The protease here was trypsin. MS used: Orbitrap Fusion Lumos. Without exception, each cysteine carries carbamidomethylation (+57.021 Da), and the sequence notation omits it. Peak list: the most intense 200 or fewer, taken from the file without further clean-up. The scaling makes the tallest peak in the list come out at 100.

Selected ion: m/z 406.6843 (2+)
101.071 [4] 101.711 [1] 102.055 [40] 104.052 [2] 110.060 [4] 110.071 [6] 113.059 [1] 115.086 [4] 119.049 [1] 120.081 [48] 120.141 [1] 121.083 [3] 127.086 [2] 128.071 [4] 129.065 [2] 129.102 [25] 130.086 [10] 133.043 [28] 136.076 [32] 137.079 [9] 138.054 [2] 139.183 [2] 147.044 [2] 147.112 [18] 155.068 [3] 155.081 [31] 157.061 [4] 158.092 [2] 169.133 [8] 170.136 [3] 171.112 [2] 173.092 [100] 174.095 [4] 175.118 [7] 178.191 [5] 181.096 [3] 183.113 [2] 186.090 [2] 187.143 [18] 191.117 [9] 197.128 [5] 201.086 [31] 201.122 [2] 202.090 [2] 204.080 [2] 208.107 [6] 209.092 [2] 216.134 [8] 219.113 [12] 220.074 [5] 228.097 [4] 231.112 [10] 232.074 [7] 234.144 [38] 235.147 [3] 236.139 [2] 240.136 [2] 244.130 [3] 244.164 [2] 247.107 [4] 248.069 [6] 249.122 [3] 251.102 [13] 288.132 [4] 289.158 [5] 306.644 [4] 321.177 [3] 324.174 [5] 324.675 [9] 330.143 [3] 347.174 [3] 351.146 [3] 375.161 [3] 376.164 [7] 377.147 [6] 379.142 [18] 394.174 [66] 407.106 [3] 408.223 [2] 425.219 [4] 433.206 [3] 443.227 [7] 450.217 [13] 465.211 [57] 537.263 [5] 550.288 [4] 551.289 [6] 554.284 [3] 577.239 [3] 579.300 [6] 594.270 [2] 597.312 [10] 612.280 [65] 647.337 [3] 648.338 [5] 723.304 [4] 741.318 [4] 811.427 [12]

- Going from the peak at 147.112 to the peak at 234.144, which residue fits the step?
  Observed difference: 87.032. Matching residue: serine (S). Residue mass: 87.032.

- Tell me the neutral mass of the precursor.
  That works out to 811.354 Da: (m/z − 1.00728) × 2.

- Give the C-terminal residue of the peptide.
  K (lysine).

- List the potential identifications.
  AEFACSK [very strong]

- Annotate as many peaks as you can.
  imm E 102.055, imm F 120.081, imm F M+1 121.083, y1-H2O+ 129.102, y1-NH3+ 130.086, imm C(cam) 133.043, y1+ 147.112, a2+ 173.092, a2+ M+1 174.095, int(FA-CO) 191.117, b2+ 201.086, b2+ M+1 202.090, int(AC-CO) 204.080, y2-H2O+ 216.134, int(FA) 219.113, int(CS-CO) 220.074, int(AC) 232.074, y2+ 234.144, y2+ M+1 235.147, int(CS) 248.069, y5++ 306.644, b3-H2O+ 330.143, y3-H2O+ 376.164, y3-NH3+ 377.147, int(FAC) 379.142, y3+ 394.174, y4+ 465.211, y5-H2O+ 594.270, y5+ 612.280, y6+ 741.318

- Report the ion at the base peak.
  The ion a2+ accounts for m/z 173.092: the first 2 residues (AE), charge 1+, minus CO.